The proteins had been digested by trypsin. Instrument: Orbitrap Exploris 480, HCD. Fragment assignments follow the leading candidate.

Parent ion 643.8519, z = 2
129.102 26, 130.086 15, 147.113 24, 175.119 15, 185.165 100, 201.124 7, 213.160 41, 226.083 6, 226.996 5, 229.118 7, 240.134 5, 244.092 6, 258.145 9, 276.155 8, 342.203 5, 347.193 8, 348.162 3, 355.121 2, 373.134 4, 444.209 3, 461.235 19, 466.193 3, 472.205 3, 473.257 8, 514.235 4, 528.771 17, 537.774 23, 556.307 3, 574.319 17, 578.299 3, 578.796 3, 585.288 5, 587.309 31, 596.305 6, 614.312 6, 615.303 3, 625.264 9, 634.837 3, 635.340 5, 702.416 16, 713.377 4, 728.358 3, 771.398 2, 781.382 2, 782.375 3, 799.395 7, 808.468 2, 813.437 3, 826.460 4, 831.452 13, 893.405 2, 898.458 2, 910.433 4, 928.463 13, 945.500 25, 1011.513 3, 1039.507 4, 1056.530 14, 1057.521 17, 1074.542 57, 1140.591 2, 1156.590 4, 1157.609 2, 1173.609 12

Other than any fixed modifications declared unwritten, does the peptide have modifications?
No, none.

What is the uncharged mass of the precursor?
1285.689 Da, obtained as 2 × (m/z − 1.00728).

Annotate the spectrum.
- 147.113: y1 +K
- 276.155: y2 +E
- 347.193: y3 +A
- 461.235: y4 +N
- 574.319: y5 +I
- 702.416: y6 +K
- 831.452: y7 +E
- 945.500: y8 +N
- 473.257: y8 2+
- 1074.542: y9 +E
- 537.774: y9 2+
- 1173.609: y10 +V
- 587.309: y10 2+
- 213.160: b2 +IV
- 342.203: b3 +E
- 585.288: b5 +NE
- 713.377: b6 +K
- 826.460: b7 +I
- 1140.591: b10 +NAE
- 129.102: y1-H2O
- 130.086: y1-NH3
- 258.145: y2-H2O
- 444.209: y4-NH3
- 556.307: y5-H2O
- 1056.530: y9-H2O
- 1057.521: y9-NH3
- 528.771: y9-H2O 2+
- 1156.590: y10-NH3
- 578.299: y10-H2O 2+
- 578.796: y10-NH3 2+
- 185.165: a2
- 635.340: prec-NH3 2+
- 201.124: int VE-CO
- 226.083: int EN-H2O
- 229.118: int VE
- 244.092: int EN
- 373.134: int ENE
- 472.205: int VENE

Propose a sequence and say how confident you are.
{"IVENEKINAEK": "near certain"}

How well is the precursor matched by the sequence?
With a calculated m/z of 643.8512, the error comes to +1.1 ppm.

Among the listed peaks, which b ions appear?
b2, b3, b5, b6, b7 and b10.

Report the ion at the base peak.
The identity of the m/z 185.165 peak is a2: the first 2 residues (IV), charge 1+, minus CO.

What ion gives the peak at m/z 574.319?
The ion y5 accounts for m/z 574.319: the last 5 residues (INAEK), charge 1+.